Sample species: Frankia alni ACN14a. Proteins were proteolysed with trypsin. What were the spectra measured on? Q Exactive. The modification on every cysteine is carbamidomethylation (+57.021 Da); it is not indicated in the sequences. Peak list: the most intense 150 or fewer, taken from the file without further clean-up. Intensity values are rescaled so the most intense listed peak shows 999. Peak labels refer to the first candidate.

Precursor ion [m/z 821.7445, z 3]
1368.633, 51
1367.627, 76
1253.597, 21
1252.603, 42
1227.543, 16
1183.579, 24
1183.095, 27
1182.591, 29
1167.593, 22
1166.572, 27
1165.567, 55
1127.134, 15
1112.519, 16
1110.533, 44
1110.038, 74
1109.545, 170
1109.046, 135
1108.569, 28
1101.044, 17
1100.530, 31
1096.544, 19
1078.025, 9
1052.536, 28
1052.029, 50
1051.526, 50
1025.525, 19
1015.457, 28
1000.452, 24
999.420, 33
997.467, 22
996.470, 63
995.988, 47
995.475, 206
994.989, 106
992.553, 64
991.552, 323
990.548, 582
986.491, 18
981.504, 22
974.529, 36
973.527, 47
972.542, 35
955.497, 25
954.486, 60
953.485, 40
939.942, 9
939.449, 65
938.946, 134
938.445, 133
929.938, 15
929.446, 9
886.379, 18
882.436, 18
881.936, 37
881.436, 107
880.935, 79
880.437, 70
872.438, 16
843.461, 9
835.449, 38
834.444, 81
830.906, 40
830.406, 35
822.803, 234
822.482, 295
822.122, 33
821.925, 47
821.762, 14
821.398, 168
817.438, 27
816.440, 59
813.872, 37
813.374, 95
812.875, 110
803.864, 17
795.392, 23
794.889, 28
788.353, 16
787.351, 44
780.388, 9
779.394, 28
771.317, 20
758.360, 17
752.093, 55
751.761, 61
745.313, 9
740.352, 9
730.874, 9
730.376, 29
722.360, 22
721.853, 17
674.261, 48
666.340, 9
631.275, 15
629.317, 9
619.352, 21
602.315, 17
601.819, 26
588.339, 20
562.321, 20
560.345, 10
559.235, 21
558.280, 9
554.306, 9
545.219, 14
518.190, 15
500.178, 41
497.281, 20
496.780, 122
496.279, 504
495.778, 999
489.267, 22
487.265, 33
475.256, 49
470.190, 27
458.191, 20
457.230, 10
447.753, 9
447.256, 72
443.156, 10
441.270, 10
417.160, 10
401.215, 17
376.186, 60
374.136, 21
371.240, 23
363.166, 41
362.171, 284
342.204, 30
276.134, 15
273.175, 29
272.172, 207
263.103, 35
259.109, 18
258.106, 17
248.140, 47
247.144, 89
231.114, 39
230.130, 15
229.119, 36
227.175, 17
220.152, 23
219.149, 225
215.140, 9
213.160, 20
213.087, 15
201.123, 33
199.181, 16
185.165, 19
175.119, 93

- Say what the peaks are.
  y1: 175.119
y3: 401.215
y8++: 447.256
y9: 990.548
y9++: 495.778
y11++: 601.819
y12++: 666.340
y14++: 794.889
y15++: 830.406
y17++: 938.445
y18++: 994.989
y19++: 1051.526
y20++: 1109.046
b2: 247.144
b3: 362.171
b4: 475.256
b5: 588.339
y9-H2O: 972.542
y9-NH3: 973.527
y9-NH3++: 487.265
y13-NH3++: 721.853
y17-H2O++: 929.446
y17-NH3++: 929.938
y20-NH3++: 1100.530
b9-H2O: 986.491
a2: 219.149
a5: 560.345
int. LL-CO: 199.181
int. DL-CO: 201.123
int. PD: 213.087
int. LL: 227.175
int. DL: 229.119
int. EQ: 258.106
int. FD: 263.103
int. DLL: 342.204
int. FDL: 376.186
int. DTAE: 417.160
int. DLLD: 457.230
int. AEQE: 458.191
int. QEPD: 470.190
a2 13C: 220.152
y9++ 13C: 496.279
y9++ 13C2: 496.780
y9++ 13C3: 497.281
y11++ 13C: 602.315
y13-NH3++ 13C: 722.360
y14++ 13C: 795.392
y15++ 13C: 830.906
y17++ 13C: 938.946
y17++ 13C2: 939.449
y9-NH3 13C: 974.529
y9 13C: 991.552
y9 13C2: 992.553
y19++ 13C: 1052.029
y19++ 13C2: 1052.536
y20++ 13C: 1109.545
y20++ 13C2: 1110.038
y20++ 13C3: 1110.533

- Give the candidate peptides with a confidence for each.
  VFDLLDTAEQEPDPPAPARPER (99%)

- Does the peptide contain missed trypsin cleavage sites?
  None present.

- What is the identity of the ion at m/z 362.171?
  At m/z 362.171 the ion is b3, which denotes the first 3 residues (VFD), charge 1+.